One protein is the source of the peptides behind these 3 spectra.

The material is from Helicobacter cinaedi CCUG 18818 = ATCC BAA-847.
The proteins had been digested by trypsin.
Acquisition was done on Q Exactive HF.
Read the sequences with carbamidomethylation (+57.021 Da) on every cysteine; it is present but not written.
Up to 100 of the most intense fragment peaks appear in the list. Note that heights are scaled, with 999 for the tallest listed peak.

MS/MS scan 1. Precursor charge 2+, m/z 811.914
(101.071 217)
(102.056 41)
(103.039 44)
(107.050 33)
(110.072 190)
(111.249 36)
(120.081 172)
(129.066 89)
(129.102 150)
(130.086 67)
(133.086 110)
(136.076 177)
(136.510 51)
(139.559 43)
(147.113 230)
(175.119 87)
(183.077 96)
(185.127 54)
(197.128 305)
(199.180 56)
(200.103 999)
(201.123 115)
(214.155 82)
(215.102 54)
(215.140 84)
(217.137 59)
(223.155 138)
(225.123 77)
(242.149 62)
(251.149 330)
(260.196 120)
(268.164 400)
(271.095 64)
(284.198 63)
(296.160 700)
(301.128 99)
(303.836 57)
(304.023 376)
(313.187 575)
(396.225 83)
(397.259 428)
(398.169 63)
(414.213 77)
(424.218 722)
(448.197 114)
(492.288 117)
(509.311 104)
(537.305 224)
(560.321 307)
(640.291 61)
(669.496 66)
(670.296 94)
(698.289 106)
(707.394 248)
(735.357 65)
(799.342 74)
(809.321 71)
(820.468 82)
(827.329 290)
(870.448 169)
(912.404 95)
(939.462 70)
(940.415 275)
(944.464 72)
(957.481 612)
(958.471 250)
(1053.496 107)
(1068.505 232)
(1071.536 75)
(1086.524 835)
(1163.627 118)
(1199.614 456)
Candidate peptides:
- (pyro)-QIAQIESYFYHLK (99%)
Peak assignments: 200.103: internal-AQ; 1086.524: y8; 424.218: b4; 296.160: b3; 957.481: y7; 313.187: internal-IAQ; 1199.614: y9; 397.259: y3; 268.164: a3; 251.149: internal-HL; 560.321: y4; 197.128: a2; 707.394: y5; 1068.505: y8-H2O; 147.113: y1; 537.305: b5; 101.071: Imm-Q; 110.072: Imm-H; 136.076: Imm-Y; 120.081: Imm-F; 870.448: y6; 129.102: y1-H2O; 223.155: internal-HL-CO; 260.196: y2; 448.197: internal-FYH; 509.311: a5; 301.128: internal-YH; 396.225: a4; 214.155: internal-QI-CO; 225.123: b2; 414.213: internal-YHL; 939.462: y7-H2O; 130.086: y1-NH3; 735.357: b7-H2O; 398.169: internal-SYF; 242.149: internal-QI; 185.127: internal-IA; 102.056: Imm-E

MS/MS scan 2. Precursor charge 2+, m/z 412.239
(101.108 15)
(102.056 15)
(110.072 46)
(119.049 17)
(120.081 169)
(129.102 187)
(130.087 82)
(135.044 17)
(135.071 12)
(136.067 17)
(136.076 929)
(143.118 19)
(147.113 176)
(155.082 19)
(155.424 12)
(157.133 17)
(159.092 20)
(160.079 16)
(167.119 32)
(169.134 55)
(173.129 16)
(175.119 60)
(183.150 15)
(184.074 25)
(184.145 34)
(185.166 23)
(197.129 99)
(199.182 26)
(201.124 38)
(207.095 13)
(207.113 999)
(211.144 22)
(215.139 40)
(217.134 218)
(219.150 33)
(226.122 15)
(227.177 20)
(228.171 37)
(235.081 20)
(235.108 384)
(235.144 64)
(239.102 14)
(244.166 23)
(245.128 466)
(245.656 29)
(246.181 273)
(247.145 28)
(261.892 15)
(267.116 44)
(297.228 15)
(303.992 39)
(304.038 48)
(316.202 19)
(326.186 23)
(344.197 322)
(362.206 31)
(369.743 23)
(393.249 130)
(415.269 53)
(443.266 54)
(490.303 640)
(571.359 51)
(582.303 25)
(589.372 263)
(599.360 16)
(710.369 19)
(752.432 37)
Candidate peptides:
- AYVPFVK (99%)
Peak assignments: 207.113: a2; 136.076: Imm-Y; 490.303: y4; 245.128: internal-PF; 235.108: b2; 344.197: internal-VPF; 246.181: y2; 589.372: y5; 217.134: internal-PF-CO; 129.102: y1-H2O; 147.113: y1; 120.081: Imm-F; 393.249: y3; 197.129: internal-VP; 130.087: y1-NH3; 169.134: internal-VP-CO; 443.266: internal-VPFV; 228.171: y2-H2O; 752.432: y6; 219.150: internal-FV-CO; 245.656: y4^2; 247.145: internal-FV; 101.108: Imm-K

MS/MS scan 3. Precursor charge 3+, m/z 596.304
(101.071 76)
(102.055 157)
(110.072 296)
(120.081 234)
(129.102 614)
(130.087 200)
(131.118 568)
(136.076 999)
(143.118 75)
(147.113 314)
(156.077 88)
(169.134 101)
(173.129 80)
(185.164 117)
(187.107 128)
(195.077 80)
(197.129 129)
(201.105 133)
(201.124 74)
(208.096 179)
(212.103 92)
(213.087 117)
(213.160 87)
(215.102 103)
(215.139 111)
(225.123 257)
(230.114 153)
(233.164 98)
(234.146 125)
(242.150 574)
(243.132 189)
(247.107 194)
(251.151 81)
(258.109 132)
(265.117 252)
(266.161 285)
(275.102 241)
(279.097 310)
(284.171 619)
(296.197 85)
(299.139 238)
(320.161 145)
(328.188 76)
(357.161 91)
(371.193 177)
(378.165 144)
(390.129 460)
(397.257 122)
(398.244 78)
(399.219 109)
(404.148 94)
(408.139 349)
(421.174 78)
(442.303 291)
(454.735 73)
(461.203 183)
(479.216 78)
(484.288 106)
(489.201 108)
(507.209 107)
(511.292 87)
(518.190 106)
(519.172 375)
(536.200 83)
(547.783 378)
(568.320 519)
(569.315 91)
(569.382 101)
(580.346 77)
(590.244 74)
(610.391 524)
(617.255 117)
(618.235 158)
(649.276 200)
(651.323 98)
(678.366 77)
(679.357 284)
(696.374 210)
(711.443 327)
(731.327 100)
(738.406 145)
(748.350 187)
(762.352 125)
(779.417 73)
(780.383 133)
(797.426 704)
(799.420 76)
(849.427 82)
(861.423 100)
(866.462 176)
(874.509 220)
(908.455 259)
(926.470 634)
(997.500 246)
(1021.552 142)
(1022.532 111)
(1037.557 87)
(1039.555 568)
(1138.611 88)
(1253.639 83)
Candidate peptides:
- LQEYDVLETQGNIHK (99%)
Peak assignments: 136.076: Imm-Y; 797.426: y7; 926.470: y8; 284.171: y2; 129.102: y1-H2O; 242.150: b2; 1039.555: y9; 568.320: y5; 390.129: internal-EYD-H2O; 408.139: internal-EYD; 147.113: y1; 279.097: internal-YD; 110.072: Imm-H; 266.161: y2-H2O; 679.357: y6-NH3; 908.455: y8-H2O; 225.123: b2-NH3; 696.374: y6; 649.276: b5; 130.087: y1-NH3; 243.132: internal-LE; 748.350: b6; 371.193: b3; 102.055: Imm-E; 230.114: internal-TQ; 378.165: internal-YDV; 1021.552: y9-H2O; 258.109: internal-QE; 187.107: internal-DV-CO; 397.257: y3; 185.164: internal-VL-CO; 215.139: internal-LE-CO; 1022.532: y9-NH3; 399.219: y7^2; 507.209: internal-EYDV; 215.102: internal-DV; 861.423: b7; 731.327: b6-NH3; 212.103: internal-TQ-H2O; 1138.611: y10; 213.160: internal-VL; 511.292: y4; 536.200: internal-QEYD; 1253.639: y11; 251.151: internal-IH; 421.174: internal-QEY; 101.071: Imm-Q; 328.188: internal-DVL; 454.735: y8-H2O^2; 779.417: y7-H2O

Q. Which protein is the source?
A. RNB-like protein (HCBAA847_0415, A0AAI8QG74).

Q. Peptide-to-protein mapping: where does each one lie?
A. LQEYDVLETQGNIHK (26-40), AYVPFVK (370-376), QIAQIESYFYHLK (576-588).

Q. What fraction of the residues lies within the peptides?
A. The peptides cover 35 of the 692 residues, i.e. 5%.